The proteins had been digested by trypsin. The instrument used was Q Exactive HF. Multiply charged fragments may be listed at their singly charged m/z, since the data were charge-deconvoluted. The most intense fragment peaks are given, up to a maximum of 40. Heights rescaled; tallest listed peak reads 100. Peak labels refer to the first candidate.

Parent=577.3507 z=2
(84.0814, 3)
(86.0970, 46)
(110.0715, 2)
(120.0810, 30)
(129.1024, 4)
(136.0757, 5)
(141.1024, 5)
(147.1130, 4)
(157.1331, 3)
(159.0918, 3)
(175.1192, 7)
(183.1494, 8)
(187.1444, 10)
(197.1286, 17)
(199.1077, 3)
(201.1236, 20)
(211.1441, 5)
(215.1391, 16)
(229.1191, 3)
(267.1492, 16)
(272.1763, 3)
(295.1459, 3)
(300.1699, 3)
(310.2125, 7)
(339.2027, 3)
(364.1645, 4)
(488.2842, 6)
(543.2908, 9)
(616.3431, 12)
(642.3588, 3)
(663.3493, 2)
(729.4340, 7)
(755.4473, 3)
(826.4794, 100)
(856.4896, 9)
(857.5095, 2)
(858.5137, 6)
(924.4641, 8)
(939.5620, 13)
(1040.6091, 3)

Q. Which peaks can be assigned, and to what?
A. y1 +R 175.1192, y4 +AIE 488.2842, y5 +Q 616.3431, y6 +L 729.4340, y7 +P 826.4794, y8 +I 939.5620, y9 +T 1040.6091, b2 +IT 215.1391, b2-H2O 197.1286, b3-H2O 310.2125, a2 187.1444, int IP-CO 183.1494, int IP 211.1441, int PLQ 339.2027, imm. L/I 86.0970

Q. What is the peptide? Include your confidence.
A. ITIPLQAIER (99%)

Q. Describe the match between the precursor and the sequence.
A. From the calculated m/z, 577.3506, an error of +0.2 ppm follows.

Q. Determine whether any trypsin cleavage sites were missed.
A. No.

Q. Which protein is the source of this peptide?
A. HECT-type E3 ubiquitin transferase (SMACR_06263, A0A8S8ZDN5), residues 3252 to 3261.

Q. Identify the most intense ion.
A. That's y7 at m/z 826.4794, in other words the last 7 residues (PLQAIER), charge 1+.